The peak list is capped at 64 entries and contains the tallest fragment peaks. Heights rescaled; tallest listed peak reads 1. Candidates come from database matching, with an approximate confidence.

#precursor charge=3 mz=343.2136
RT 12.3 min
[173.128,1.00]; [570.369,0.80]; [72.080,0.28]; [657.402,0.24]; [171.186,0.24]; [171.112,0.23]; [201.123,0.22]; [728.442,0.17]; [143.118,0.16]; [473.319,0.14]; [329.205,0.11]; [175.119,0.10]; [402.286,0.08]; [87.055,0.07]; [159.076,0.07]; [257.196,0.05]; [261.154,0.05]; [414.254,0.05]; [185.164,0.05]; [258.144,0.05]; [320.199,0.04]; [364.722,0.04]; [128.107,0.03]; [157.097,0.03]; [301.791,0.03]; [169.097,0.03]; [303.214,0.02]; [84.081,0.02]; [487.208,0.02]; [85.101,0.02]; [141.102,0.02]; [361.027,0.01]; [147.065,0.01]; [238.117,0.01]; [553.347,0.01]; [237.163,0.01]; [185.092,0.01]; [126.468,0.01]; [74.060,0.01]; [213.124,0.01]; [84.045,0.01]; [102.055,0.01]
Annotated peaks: 175.119 = y1 +R, 303.214 = y2 +K, 402.286 = y3 +V, 473.319 = y4 +A, 237.163 = y4^2, 570.369 = y5 +P, 657.402 = y6 +S, 329.205 = y6^2, 728.442 = y7 +A, 364.722 = y7^2, 414.254 = y8^2 +V, 201.123 = b2 +SL, 553.347 = y5-17, 320.199 = y6-18^2, 173.128 = a2, 141.102 = int. PA-28, 143.118 = int. VA-28, 157.097 = int. SP-28, 159.076 = int. AS, 169.097 = int. PA, 171.112 = int. VA, 185.092 = int. SP, 258.144 = int. VAS, 72.080 = imm V, 84.081 = imm K-17
Peptide call: SLVASPAVKR, probability 0.99
Mods: none | Theoretical neutral mass: 1026.6186 Da | Share of listed intensity explained: 86% | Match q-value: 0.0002 | Protein match: Small ribosomal subunit protein uS5 (SMACR_07419, A0A8S8ZMB3) | Species: Sordaria macrospora | Precursor neutral mass: 1026.619 Da | Cleavage: one end was not made by the enzyme | Stretches of unproven order: S1-L2

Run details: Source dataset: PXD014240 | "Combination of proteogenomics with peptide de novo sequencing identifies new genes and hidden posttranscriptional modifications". Material from Sordaria macrospora was analysed. Sample conditions: strain: R19027 (wild type); genotype: wild type; genome: PRJNA391581; material: mycelium; time: 7 days; medium: BMM liquid medium; method: trypsin digestion, pH 8. Peptides were generated by digestion with trypsin.